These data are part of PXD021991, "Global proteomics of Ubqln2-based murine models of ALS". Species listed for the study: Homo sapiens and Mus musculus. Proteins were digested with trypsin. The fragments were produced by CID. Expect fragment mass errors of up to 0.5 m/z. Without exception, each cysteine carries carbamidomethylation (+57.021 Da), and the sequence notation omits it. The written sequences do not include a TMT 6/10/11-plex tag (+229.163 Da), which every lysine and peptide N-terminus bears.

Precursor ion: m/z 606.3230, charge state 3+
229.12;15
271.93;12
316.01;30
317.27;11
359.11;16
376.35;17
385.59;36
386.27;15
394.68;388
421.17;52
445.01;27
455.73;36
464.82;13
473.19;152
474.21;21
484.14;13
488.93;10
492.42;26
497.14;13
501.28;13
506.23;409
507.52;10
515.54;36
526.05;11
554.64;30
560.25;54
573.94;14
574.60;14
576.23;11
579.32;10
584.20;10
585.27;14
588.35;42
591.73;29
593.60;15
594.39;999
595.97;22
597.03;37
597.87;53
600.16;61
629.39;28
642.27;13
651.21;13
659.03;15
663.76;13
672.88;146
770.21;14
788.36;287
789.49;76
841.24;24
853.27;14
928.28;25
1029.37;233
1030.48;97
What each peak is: 473.19 -> y2 +PK | 560.25 -> y3 +S | 788.36 -> y5 +PM | 394.68 -> y5 2+ | 445.01 -> y6 2+ +T | 588.35 -> y9 2+ +QAS | 841.24 -> b6 | 421.17 -> b6 2+ | 928.28 -> b7 +S | 1029.37 -> b8 +T | 629.39 -> b10 2+ +PM | 672.88 -> b11 2+ +S | 455.73 -> b7-H2O 2+ | 506.23 -> b8-H2O 2+ | 554.64 -> b9-H2O 2+ | 474.21 -> y2 isotope | 789.49 -> y5 isotope | 1030.48 -> b8 isotope
Peptide call: EPGEQASTPMSPK
Estimated confidence: 0.99
Other contenders: none in contention
Modifications: only the fixed ones
Chemical formula: C72[13C]8H131N17[15N]2O26S
Monoisotopic mass: 1815.9442 Da
Mass error: +1.6 ppm
Matched intensity: 56%
Cleavages seen: 6 of 12
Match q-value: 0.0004
Source protein: Huntingtin (Htt, P42859)
Residues: 1169-1181
Taxon: Mus musculus